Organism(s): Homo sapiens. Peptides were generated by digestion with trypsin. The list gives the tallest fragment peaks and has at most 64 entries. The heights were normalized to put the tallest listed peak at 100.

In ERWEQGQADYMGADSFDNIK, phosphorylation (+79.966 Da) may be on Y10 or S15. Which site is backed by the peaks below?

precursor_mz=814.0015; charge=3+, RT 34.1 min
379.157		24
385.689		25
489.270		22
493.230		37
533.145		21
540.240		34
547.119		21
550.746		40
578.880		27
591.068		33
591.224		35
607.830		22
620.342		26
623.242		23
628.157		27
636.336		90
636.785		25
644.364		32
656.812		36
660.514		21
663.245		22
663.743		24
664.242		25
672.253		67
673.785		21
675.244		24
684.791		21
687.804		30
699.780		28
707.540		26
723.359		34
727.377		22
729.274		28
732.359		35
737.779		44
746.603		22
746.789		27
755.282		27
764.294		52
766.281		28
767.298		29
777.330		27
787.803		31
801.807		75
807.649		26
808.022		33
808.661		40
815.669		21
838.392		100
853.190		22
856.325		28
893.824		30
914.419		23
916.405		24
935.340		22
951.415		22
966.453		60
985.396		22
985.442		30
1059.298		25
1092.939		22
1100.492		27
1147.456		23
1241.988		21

Modified at Y10: ERWEQGQADY(ph)MGADSFDNIK. Localization to Y10 is in line with b10^2 at 672.253, b13^2 at 801.807 and y7 at 838.392; localization to S15 is not.

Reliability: confident, 99%
Marked peaks: 489.270 (y4); 493.230 (b8^2); 540.240 (y10-18^2); 550.746 (b9^2); 636.336 (y5); 663.245 (b10-18^2); 663.743 (b10-17^2); 664.242 (b10-17^2+i); 672.253 (b10^2); 723.359 (y6); 729.274 (b11-17^2); 737.779 (b11^2); 755.282 (y13-17^2); 766.281 (b12^2); 801.807 (b13^2); 838.392 (y7); 856.325 (y15^2); 893.824 (b15-18^2); 914.419 (b7); 966.453 (y9); 985.442 (b8); 1100.492 (b9); 1147.456 (b19^2)